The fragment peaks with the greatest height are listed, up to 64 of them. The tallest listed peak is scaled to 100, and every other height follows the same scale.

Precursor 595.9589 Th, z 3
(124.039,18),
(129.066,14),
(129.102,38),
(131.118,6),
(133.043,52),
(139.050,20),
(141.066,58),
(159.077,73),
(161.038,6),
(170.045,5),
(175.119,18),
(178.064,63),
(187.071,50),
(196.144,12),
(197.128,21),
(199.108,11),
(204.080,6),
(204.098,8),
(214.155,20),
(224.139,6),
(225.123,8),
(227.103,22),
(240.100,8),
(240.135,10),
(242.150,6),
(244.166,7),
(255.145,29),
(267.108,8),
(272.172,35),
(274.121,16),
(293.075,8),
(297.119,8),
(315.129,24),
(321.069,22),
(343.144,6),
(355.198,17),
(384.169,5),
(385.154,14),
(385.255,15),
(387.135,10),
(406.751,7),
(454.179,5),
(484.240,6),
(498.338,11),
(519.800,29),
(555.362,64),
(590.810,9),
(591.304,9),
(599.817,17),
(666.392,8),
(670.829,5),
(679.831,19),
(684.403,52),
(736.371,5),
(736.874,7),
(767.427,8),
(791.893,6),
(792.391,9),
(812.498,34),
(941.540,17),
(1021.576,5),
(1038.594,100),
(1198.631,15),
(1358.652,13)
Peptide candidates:
1) GEQIC[Carbamidomethyl]C[Carbamidomethyl]PEKEGLLPR, probability 99%
Mods: carbamidomethylation on C5 and carbamidomethylation on C6 | Formula: C74H124N22O25S2 | Mass error: -0.0 ppm | Matched intensity: 71% | Bonds covered: 13 of 14 | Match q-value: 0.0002 | Protein match: Glycine reductase complex selenoprotein GrdB2 (grdB-2, Q73KU8) | Position in protein: 159-173 | Observed mass: 1784.855 Da | Residues whose order the peaks leave open: G1-E2
Fragment matches: 1038.594 y(9), 159.077 a(2), 555.362 y(5), 133.043 immonium C(cam), 684.403 y(6), 187.071 b(2), 272.172 y(2), 812.498 y(7), 519.800 y(9)^2, 255.145 y(2)-17, 315.129 b(3), 227.103 int(PE), 321.069 int(C[Carbamidomethyl]C[Carbamidomethyl]), 214.155 int(QI-28), 679.831 y(11)^2, 175.119 y(1), 941.540 y(8), 599.817 y(10)^2, 355.198 int(PEK), 274.121 int(IC[Carbamidomethyl]), 1198.631 y(10), 385.255 y(3), 1358.652 y(11), 199.108 int(PE-28), 498.338 y(4), 387.135 int(C[Carbamidomethyl]PE), 591.304 y(10)-17^2, 792.391 y(13)-17^2+i, 590.810 y(10)-18^2, 297.119 b(3)-18, 293.075 int(C[Carbamidomethyl]C[Carbamidomethyl]-28), 666.392 y(6)-18, 406.751 y(7)^2, 736.874 y(12)^2+i, 791.893 y(13)-17^2, 242.150 int(QI), 484.240 int(PEKE), 1021.576 y(9)-17, 736.371 y(12)^2, 670.829 y(11)-18^2

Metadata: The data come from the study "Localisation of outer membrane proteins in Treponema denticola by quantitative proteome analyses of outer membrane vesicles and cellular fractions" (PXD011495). Source organism: Treponema denticola ATCC 35405. Sample details: strain: ATCC 35405. Enzyme: trypsin. Instrument: Q Exactive.